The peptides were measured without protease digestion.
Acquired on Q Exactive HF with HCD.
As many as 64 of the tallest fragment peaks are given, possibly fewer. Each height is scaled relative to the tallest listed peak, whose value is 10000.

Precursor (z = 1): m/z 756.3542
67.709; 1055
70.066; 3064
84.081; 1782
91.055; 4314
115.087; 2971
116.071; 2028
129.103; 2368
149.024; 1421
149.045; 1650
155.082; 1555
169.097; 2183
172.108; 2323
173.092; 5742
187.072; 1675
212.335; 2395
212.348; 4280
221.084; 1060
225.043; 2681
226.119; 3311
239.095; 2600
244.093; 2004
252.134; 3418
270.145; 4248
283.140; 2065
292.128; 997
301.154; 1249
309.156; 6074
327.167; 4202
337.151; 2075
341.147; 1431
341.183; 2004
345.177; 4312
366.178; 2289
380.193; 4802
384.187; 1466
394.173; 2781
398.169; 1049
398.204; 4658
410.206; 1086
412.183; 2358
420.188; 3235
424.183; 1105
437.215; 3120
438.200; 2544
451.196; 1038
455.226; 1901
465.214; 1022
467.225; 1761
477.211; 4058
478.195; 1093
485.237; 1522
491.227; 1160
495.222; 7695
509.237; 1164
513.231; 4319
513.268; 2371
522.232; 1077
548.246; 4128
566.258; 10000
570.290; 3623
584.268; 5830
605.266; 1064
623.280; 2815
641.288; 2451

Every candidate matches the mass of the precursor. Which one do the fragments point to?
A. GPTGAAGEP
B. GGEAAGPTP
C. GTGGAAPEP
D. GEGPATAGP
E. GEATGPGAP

It is D, GEGPATAGP.

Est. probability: 0.99
Assigned peaks: 70.066 [imm(P)], 116.071 [y1], 155.082 [y2-H2O], 169.097 [int PA], 173.092 [y2], 187.072 [b2], 226.119 [y3-H2O], 244.093 [b3], 252.134 [int PAT-H2O], 270.145 [int PAT], 327.167 [y4-H2O], 341.147 [b4], 341.183 [int PATA], 345.177 [y4], 384.187 [a5], 394.173 [b5-H2O], 398.204 [y5-H2O], 412.183 [b5], 485.237 [a6], 495.222 [b6-H2O], 513.231 [b6], 513.268 [y6], 566.258 [b7-H2O], 570.290 [y7], 584.268 [b7], 623.280 [b8-H2O], 641.288 [b8]